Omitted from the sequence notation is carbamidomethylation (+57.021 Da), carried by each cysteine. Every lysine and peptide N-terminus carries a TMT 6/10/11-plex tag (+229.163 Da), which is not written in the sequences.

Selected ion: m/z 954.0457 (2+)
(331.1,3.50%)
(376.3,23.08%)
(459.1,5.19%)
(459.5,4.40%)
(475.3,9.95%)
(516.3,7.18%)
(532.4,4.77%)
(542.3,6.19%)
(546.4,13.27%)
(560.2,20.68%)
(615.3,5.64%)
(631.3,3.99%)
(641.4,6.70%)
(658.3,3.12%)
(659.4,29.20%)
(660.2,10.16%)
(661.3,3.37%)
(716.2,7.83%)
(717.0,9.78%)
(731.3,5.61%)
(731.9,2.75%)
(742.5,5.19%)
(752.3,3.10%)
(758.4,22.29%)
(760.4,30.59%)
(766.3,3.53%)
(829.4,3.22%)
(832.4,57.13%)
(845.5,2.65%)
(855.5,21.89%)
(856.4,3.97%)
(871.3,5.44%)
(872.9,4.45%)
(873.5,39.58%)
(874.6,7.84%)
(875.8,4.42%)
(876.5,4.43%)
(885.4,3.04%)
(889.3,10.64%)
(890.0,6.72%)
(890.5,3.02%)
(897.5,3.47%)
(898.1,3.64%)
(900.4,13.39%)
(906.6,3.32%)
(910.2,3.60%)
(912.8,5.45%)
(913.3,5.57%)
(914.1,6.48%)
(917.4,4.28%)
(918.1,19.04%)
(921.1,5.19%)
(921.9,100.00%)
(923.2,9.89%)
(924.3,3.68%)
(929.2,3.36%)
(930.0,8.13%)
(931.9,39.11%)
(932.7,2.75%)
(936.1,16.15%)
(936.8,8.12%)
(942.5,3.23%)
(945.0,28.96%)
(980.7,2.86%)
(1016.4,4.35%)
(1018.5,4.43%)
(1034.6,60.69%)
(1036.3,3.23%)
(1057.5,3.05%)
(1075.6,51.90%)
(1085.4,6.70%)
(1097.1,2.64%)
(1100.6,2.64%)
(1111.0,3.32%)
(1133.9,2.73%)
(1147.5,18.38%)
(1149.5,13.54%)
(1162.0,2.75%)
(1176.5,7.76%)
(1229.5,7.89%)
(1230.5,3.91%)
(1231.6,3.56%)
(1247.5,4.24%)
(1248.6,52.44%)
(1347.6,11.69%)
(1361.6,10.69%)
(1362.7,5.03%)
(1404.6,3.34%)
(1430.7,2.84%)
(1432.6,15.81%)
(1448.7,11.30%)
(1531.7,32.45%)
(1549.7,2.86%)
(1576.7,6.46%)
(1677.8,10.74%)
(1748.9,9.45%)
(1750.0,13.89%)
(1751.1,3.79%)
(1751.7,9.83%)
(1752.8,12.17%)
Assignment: TQTVTISDTANAVK, probability 99%
PTMs: only the fixed ones | Theoretical neutral mass: 1906.0777 Da | Explained intensity: 55% | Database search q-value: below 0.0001 | Source protein: Protein 4.1 (Epb41, P48193) | Protein's organism: Mus musculus | Precursor neutral mass: 1906.077 Da
Annotated peaks: 331.1: b1, 376.3: y1, 459.1: b2, 475.3: y2, 542.3: b3-18, 546.4: y3, 560.2: b3, 631.3: a4, 641.4: b4-18, 659.4: b4, 731.3: y5, 742.5: b5-18, 760.4: b5, 832.4: y6, 845.5: a6, 855.5: b6-18, 873.5: b6, 874.6: b6 isotope, 942.5: b7-18, 945.0: p-18^2+, 1016.4: y8-18, 1034.6: y8, 1057.5: b8-18, 1075.6: b8, 1147.5: y9, 1176.5: b9, 1229.5: b10-18, 1247.5: b10, 1248.6: y10, 1347.6: y11, 1361.6: b11, 1362.7: b11 isotope, 1404.6: a12, 1430.7: y12-18, 1432.6: b12, 1448.7: y12, 1531.7: b13, 1576.7: y13

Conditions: The sample was sourced from Mus musculus. Recorded for this sample: strain: C57BL/6J background; material: hippocampus; time: postnatal day 20; extract: total proteome (phospho-enrichment flow-through), high-pH reversed-phase fraction; tmt mix: 5 control and 5 Ndr1/2 double knockout hippocampi; fraction: high-pH fraction 4. The digest was prepared with trypsin. MS2 spectra: CID, acquired on Orbitrap Eclipse. Fragment tolerance: 0.5 m/z.